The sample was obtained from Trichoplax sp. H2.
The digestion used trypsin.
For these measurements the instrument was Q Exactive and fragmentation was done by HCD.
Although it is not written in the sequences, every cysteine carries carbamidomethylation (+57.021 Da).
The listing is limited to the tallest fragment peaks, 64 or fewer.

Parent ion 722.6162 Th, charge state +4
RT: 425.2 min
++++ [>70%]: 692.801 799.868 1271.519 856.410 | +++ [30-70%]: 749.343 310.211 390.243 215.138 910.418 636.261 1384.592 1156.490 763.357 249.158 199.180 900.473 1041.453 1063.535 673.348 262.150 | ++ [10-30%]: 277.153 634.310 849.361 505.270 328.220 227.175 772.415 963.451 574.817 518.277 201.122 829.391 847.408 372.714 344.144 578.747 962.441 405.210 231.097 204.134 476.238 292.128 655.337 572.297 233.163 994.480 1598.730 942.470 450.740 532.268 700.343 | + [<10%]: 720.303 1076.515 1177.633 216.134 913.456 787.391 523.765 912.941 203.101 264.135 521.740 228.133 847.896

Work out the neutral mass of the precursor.
2886.436 Da = 4 × (m/z − 1.00728).

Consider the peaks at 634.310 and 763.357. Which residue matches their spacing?
Taking the difference yields 129.047, in agreement with glutamate (E), residue mass 129.043.

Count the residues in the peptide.
It has 24 residues.

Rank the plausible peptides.
* ISKDQTVQYILTLIDDMFEEDKSR [99%]

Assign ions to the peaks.
- int IL-CO, 199.180
- b2, 201.122
- int LT, 215.138
- int SK, 216.134
- int IL, 227.175
- int VQ, 228.133
- int YI-CO, 249.158
- y2, 262.150
- int QY-CO, 264.135
- int YI, 277.153
- int QY, 292.128
- int ILT-H2O, 310.211
- int ILT, 328.220
- int IDD, 344.144
- y3, 390.243
- int QYI, 405.210
- b8^2, 450.740
- y4, 505.270
- b9^2, 532.268
- b5, 572.297
- y9^2, 578.747
- y5, 634.310
- y10^2, 636.261
- b6-H2O, 655.337
- b6, 673.348
- y11^2, 692.801
- y12^2, 749.343
- y6, 763.357
- b7, 772.415
- y13^2, 799.868
- y14-H2O^2, 847.408
- y14-NH3^2, 847.896
- y14^2, 856.410
- b8, 900.473
- y7, 910.418
- y15^2, 912.941
- y16^2, 994.480
- y8, 1041.453
- b9, 1063.535
- y9, 1156.490
- y10, 1271.519
- y11, 1384.592
- y13, 1598.730